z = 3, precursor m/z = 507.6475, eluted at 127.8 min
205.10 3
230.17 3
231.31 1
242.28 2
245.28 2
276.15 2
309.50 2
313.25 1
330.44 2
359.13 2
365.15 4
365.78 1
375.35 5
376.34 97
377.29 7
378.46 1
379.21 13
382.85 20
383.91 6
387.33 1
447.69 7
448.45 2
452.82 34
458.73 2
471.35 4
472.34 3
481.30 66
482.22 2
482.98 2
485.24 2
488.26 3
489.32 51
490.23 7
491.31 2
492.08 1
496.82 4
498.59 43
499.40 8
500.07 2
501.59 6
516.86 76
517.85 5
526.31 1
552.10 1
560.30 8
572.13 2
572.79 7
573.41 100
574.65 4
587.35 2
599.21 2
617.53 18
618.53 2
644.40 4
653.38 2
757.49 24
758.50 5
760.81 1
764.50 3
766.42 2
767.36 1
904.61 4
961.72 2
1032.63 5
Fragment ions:
245.28 → y2^2
376.34 → y1
379.21 → b5^2
382.85 → y5^2
452.82 → b6^2
481.30 → b7^2
489.32 → y2
490.23 → y2 M+1
516.86 → b8^2
560.30 → y3
587.35 → b3
617.53 → y4
618.53 → y4 M+1
644.40 → b4
757.49 → b5
758.50 → b5 M+1
764.50 → y5
904.61 → b6
961.72 → b7
1032.63 → b8
Candidate sequences:
- (+229.16)-M(+15.99)PLGIFGALK(+229.16) (prob. 99%)
Molecular formula: C66[13C]8H123N13[15N]2O16S
Share of listed intensity explained: 62%
Protein: S1/P1 Nuclease (PAPYR_6817, A0ABQ8UEG6)
Taxon: Paratrimastix pyriformis

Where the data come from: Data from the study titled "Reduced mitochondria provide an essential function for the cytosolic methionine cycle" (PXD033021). The sample originates from Paratrimastix pyriformis. Sample details: material: cells; tmt channels: differential centrifugation subcellular fractions (LOPIT). The peptides come from proteins digested with trypsin. MS instrument: Orbitrap Fusion | fragmentation: CID. Expect fragment mass errors of up to 0.5 m/z.